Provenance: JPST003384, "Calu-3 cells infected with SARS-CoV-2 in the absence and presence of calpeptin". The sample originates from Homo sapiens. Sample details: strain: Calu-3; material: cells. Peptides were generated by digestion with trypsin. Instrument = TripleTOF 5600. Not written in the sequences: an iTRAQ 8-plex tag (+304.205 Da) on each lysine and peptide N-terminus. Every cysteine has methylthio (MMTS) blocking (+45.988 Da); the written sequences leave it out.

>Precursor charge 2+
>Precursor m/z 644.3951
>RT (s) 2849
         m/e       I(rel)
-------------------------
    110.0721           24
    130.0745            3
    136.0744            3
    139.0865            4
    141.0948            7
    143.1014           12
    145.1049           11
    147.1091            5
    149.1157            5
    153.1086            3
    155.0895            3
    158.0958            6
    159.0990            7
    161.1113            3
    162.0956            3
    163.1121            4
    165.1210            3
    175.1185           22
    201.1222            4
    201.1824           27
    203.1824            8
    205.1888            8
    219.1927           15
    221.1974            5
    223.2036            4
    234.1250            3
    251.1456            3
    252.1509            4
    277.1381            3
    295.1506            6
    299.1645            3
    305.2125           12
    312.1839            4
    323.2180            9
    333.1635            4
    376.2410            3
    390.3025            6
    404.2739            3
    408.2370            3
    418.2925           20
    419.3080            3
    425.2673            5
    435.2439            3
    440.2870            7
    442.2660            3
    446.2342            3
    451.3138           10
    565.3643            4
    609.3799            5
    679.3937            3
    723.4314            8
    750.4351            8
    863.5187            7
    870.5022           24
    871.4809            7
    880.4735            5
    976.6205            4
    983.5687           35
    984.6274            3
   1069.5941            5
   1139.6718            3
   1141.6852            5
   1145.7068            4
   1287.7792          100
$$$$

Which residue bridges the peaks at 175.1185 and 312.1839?
Delta = 137.0654; match: histidine (H) (residue mass 137.0589).

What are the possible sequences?
LFNAIIHR
Probability: 0.99
Could also be: none

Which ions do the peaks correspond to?
175.12,y1
312.18,y2
425.27,y3
609.38,y5
723.43,y6
870.50,y7
418.29,b1
565.36,b2
750.44,b4
863.52,b5
976.62,b6
295.15,y2-NH3
408.24,y3-NH3
390.30,a1
1287.78,precursor
110.07,Imm-H
305.21,tag ion